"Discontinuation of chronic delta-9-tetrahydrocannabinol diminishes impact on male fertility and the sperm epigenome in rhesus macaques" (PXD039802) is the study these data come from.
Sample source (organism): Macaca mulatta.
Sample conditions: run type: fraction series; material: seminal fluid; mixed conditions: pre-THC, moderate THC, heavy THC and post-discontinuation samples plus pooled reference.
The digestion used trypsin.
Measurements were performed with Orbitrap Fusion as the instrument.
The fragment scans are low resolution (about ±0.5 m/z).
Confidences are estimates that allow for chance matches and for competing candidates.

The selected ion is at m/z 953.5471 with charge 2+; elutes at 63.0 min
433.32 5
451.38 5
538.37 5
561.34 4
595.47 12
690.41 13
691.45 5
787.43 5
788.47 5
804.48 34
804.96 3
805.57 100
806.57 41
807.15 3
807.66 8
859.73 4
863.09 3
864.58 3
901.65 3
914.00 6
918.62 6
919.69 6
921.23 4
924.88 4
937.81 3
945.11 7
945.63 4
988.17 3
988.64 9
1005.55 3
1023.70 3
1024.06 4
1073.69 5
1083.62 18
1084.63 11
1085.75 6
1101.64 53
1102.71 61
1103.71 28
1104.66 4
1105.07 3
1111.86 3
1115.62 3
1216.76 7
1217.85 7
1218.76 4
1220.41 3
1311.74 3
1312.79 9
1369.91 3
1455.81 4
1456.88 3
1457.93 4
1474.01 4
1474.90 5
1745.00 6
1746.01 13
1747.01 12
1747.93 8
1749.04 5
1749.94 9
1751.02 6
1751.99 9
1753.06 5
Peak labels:
805.57: y5
1102.71: y8
1101.64: b7
806.57: y5 iso1
804.48: b4
1103.71: y8 iso1
1083.62: b7-H2O
690.41: b3
595.47: y3
988.64: b6 or y7-NH3
1216.76: y9
1217.85: y9 iso1
918.62: y6
451.38: y1
788.47: y5-NH3
1073.69: a7
1474.90: y11 iso1
787.43: b4-NH3
538.37: y2
1474.01: y11
561.34: b2
1311.74: b9
Rank 1: [+304.2071]-QQENPSLPLGSK[+304.2071] [0.99]
Molecular formula: C71[13C]14H142N18[15N]4O26; Calculated monoisotopic mass: 1905.0817 Da; Mass error: -1.1 ppm; Intensity explained: 67%; Bond coverage: 9 of 11; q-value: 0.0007; Taxon: Macaca mulatta; Neutral mass: 1905.080 Da; Order not fixed by the main ion series: P5-S6, P8-L9